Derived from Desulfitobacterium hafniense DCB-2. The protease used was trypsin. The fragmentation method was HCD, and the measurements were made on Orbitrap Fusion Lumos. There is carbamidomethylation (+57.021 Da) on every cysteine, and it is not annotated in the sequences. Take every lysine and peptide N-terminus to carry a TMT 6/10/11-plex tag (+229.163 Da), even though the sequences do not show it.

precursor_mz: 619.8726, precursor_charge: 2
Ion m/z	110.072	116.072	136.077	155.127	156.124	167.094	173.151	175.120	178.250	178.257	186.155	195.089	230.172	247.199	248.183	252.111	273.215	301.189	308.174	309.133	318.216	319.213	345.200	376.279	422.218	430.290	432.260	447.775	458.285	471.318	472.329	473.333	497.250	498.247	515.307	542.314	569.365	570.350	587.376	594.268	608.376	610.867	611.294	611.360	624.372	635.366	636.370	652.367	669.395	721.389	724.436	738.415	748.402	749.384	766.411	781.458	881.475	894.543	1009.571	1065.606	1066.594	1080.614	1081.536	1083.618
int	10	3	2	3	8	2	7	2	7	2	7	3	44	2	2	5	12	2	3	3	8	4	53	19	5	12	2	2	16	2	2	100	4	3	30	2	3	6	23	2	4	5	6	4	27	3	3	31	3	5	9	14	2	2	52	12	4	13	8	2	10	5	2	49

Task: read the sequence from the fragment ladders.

A precursor at m/z 619.8726 with charge 2+ means a neutral mass of 1237.731 Da.

y ladder from the C-terminus, baseline water + proton = 19.018:
y1 376.279: +357.261 = K(+229.16)
y2 473.333: +97.054 = P
y3 587.376: +114.043 = N
y4 724.436: +137.060 = H
y5 781.458: +57.022 = G
y6 894.543: +113.085 = L/I
MH+ - last y ion: 344.19 = D with the terminal +229.16

b ladder, read from the N-terminal end, beginning with a proton (1.007):
b1 345.200: +344.193 = D with the terminal +229.16
b2 458.285: +113.085 = L/I
b3 515.307: +57.022 = G
b4 652.367: +137.060 = H
b5 766.411: +114.044 = N
Last b -> MH+ - H2O (whole peptide): 454.32 = possibly K(+229.16) + P (order not shown)

With a calculated mass of 1237.718 Da, DLGHNPK is the matched peptide. Telling L from I takes more than these masses.

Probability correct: 99%
Peak annotations: y2 = 473.333, b1 = 345.200, b5 = 766.411, cleaved tag = 230.172, b4 = 652.367, b3 = 515.307, a4 = 624.372, y3 = 587.376, y1 = 376.279, b2 = 458.285, a5 = 738.415, y6 = 894.543, y5 = 781.458, a2 = 430.290, imm. H = 110.072, y4 = 724.436, y3-NH3 = 570.350, internal HN = 252.111, internal LGHN = 422.218, precursor-H2O^2 = 610.867, precursor-NH3^2 = 611.360, internal GH = 195.089, internal LGH = 308.174, y3-H2O = 569.365, internal GHN = 309.133, b5-NH3 = 749.384, b5-H2O = 748.402, y6^2 = 447.775, internal GH-CO = 167.094